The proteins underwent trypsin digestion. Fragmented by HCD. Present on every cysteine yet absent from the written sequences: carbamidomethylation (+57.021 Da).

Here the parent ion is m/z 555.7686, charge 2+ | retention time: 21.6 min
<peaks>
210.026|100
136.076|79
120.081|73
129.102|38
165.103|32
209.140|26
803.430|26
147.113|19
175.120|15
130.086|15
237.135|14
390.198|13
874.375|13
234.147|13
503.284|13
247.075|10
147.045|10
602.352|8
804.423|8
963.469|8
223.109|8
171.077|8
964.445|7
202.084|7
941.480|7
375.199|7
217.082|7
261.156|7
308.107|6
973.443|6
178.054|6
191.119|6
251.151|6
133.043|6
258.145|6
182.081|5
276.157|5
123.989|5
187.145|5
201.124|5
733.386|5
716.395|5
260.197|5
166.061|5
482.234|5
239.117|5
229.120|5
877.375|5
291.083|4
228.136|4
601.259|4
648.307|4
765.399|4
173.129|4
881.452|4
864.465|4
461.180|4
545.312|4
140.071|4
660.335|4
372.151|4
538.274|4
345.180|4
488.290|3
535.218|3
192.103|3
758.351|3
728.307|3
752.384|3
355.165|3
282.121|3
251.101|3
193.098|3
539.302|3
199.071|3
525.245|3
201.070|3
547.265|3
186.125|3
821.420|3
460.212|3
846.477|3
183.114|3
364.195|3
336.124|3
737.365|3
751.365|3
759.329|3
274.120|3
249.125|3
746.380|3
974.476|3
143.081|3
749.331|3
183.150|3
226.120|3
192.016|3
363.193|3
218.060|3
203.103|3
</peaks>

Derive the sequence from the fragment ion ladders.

Precursor: m/z 555.7686; charge: 2+; neutral mass: 1109.523 Da.

From the C-terminus, the y series, with water plus one proton (19.018) as its origin:
y1 147.113: +128.095 = K
y2 276.157: +129.044 = E
y3 390.198: +114.041 = N
y4 503.284: +113.086 = L/I
y5 602.352: +99.068 = V
y6 716.395: +114.043 = N
y7 803.430: +87.035 = S
y8 963.469: +160.039 = C(+57.02)
From the last y ion to the intact peptide (MH+): 147.06 = F

Peptide matched to the spectrum: FCSNVLNEK, computed mass 1109.518 Da. These steps cannot tell L from I.

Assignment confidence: 99%
Annotated peaks: y1 at 147.11, y2 at 276.16, y3 at 390.20, y4 at 503.28, y5 at 602.35, y6 at 716.40, y7 at 803.43, y8 at 963.47, y8++ at 482.23, b2 at 308.11, y1-H2O at 129.10, y1-NH3 at 130.09, y2-H2O at 258.15, internal-CSNV at 461.18, Imm-F at 120.08, Imm-C(cam) at 133.04